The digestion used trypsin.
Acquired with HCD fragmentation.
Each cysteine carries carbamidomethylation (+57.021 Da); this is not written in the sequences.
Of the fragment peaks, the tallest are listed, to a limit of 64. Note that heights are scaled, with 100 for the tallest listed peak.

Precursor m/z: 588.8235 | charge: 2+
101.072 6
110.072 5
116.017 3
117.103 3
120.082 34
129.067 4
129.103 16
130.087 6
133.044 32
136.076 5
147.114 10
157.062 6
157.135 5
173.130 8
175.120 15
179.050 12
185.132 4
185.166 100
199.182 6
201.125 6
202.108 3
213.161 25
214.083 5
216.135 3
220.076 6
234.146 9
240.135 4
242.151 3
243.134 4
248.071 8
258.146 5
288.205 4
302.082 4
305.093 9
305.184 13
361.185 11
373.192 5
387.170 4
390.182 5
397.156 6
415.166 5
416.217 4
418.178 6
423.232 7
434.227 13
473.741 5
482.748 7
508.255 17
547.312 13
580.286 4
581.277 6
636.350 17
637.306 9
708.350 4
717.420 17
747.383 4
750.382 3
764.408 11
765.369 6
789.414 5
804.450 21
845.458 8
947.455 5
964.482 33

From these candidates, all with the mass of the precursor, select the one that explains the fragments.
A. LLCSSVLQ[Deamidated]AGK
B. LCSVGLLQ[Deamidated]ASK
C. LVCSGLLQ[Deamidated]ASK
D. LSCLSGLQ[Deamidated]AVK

C, peptide LVCSGLLQ[Deamidated]ASK. Matching the b and y ions to the spectrum gives 1 for A, 6 for B, 11 for C and 2 for D.

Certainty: 0.99
Peak annotations:
147.114 y1
234.146 y2
305.184 y3
434.227 y4
547.312 y5
717.420 y7
804.450 y8
964.482 y9
482.748 y9++
213.161 b2
373.192 b3
129.103 y1-H2O
130.087 y1-NH3
216.135 y2-H2O
416.217 y4-H2O
947.455 y9-NH3
473.741 y9-H2O++
185.166 a2
220.076 int CS-CO
240.135 int SGL-H2O
243.134 int LQ[Deamidated]
248.071 int CS
258.146 int SGL
305.093 int CSG
418.178 int CSGL
133.044 immonium C(cam)